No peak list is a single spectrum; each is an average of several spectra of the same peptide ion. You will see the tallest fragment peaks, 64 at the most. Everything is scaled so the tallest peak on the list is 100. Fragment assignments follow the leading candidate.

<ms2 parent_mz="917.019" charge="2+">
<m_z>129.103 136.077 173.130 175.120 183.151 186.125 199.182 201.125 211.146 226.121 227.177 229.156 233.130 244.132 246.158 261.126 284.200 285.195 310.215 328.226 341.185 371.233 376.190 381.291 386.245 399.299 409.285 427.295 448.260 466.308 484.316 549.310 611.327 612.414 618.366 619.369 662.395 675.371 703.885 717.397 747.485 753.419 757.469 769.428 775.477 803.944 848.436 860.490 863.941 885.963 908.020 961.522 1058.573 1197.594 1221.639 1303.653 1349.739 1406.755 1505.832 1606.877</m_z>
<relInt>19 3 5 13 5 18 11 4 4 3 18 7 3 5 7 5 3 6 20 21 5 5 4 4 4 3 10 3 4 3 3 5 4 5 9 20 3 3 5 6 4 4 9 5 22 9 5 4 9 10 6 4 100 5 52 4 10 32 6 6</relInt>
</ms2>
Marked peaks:
* 175.120 = y1
* 246.158 = y2
* 717.397 = y6
* 848.436 = y7
* 961.522 = y8
* 1058.573 = y9
* 1221.639 = y10
* 611.327 = y10++
* 1349.739 = y11
* 675.371 = y11++
* 1406.755 = y12
* 703.885 = y12++
* 1505.832 = y13
* 753.419 = y13++
* 1606.877 = y14
* 803.944 = y14++
* 860.490 = y15++
* 227.177 = b2
* 328.226 = b3
* 427.295 = b4
* 484.316 = b5
* 612.414 = b6
* 775.477 = b7
* 310.215 = b3-H2O
* 409.285 = b4-H2O
* 466.308 = b5-H2O
* 757.469 = b7-H2O
* 199.182 = a2
* 399.299 = a4
* 747.485 = a7
* 908.020 = p-H2O++
* 173.130 = internal TV-CO
* 183.151 = internal PL-CO
* 186.125 = internal GK
* 201.125 = internal TV
* 211.146 = internal PL
* 233.130 = internal YP-CO
* 261.126 = internal YP
* 285.195 = internal VGK
* 371.233 = internal LTVG
* 386.245 = internal TVGK
* 448.260 = internal VGKY
* 136.077 = immonium Y
Suggested sequence: ILTVGKYPLMTLQEAR, probability 99%
Formula: C83H141N21O23S
Share of listed intensity explained: 80%
Bond coverage: 12 of 15
Order taken from the database: T11-E14

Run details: The sample is from Escherichia coli. Fragmented using HCD.